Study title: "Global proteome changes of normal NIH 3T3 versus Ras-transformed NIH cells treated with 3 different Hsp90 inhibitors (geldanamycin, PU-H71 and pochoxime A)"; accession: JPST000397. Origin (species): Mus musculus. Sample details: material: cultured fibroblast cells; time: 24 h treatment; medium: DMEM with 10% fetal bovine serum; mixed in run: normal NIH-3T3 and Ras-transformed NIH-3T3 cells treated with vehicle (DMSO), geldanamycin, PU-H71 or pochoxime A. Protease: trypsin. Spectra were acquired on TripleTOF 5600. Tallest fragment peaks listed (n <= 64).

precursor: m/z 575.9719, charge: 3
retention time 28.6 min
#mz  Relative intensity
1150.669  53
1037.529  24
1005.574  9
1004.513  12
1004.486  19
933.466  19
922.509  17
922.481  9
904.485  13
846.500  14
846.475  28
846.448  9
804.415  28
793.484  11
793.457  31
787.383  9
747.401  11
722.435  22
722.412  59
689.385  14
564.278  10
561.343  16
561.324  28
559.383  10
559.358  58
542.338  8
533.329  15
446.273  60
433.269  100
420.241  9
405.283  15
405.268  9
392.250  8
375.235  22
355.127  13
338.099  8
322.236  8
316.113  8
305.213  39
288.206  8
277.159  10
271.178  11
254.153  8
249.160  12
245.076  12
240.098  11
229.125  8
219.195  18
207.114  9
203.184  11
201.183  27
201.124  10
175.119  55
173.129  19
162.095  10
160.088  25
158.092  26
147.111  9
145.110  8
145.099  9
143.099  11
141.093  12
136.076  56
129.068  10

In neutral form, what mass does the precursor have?
The neutral mass is 1724.894 Da, from (m/z − 1.00728) × 3.

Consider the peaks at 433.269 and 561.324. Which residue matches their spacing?
Subtraction gives 128.055, which matches the residue mass of glutamine (Q) (128.059).

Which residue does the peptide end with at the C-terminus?
R = arginine.

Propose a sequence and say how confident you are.
(itraq8)-QQQDEAYLASLR (99%)

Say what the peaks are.
| m/z | ion |
|---|---|
| 136.076 | Imm-Y |
| 158.092 | y1-NH3 |
| 173.129 | internal-SL-CO |
| 175.119 | y1 |
| 201.124 | internal-SL |
| 245.076 | internal-DE |
| 271.178 | y2-NH3 |
| 288.206 | y2 |
| 305.213 | tag ion |
| 316.113 | internal-DEA |
| 375.235 | y3 |
| 405.283 | a1 |
| 433.269 | b1 |
| 446.273 | y4 |
| 533.329 | a2 |
| 542.338 | y5-NH3 |
| 559.358 | y5 |
| 561.324 | b2 |
| 689.385 | b3 |
| 722.412 | y6 |
| 787.383 | b4-NH3 |
| 793.457 | y7 |
| 804.415 | b4 |
| 904.485 | y8-H2O |
| 922.509 | y8 |
| 933.466 | b5 |
| 1004.486 | b6 |
| 1037.529 | y9 |